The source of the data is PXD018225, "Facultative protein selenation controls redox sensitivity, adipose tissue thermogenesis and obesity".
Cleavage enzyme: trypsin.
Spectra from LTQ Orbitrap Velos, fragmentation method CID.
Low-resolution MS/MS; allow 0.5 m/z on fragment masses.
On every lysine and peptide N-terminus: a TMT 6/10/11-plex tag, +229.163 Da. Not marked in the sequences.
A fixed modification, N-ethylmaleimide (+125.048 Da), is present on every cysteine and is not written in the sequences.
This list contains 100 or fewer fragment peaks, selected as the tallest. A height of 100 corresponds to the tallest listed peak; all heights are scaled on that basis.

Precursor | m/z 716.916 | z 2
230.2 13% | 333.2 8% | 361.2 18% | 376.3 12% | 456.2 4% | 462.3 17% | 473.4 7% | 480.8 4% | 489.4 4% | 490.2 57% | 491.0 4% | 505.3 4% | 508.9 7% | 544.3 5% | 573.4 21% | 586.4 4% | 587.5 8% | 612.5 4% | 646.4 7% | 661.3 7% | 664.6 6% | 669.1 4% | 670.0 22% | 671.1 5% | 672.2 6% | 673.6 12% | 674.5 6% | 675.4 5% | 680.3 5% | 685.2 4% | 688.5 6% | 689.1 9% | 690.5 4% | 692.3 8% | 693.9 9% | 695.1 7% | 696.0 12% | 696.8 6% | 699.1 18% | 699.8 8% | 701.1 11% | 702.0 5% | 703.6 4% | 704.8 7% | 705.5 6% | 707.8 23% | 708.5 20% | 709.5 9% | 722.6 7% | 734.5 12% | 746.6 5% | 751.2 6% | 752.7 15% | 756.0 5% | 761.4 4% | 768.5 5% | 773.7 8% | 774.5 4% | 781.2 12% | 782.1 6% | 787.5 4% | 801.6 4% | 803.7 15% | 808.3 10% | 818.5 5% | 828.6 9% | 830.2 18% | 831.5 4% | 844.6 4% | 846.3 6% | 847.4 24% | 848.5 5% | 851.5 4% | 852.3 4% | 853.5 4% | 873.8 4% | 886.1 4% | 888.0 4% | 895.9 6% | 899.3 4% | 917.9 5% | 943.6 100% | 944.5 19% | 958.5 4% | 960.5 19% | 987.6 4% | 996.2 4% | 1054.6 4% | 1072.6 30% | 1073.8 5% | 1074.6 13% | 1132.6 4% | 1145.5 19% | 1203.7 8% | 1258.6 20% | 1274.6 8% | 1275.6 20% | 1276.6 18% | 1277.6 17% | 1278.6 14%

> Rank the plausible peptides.
MEPFLLNAIR
ID confidence: near certain

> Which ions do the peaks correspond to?
473.4 → y4
586.4 → y5 +L
943.6 → y8 +PFL
1072.6 → y9 +E
361.2 → b1 +M
490.2 → b2 +E
847.4 → b5 +PFL
960.5 → b6 +L
1074.6 → b7 +N
1145.5 → b8 +A
1258.6 → b9 +I
456.2 → y4-NH3
1054.6 → y9-H2O
333.2 → a1
462.3 → a2
707.8 → p-H2O^2+
848.5 → b5 isotope
944.5 → y8 isotope
1073.8 → y9 isotope

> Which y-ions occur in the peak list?
y4, y5, y8 and y9.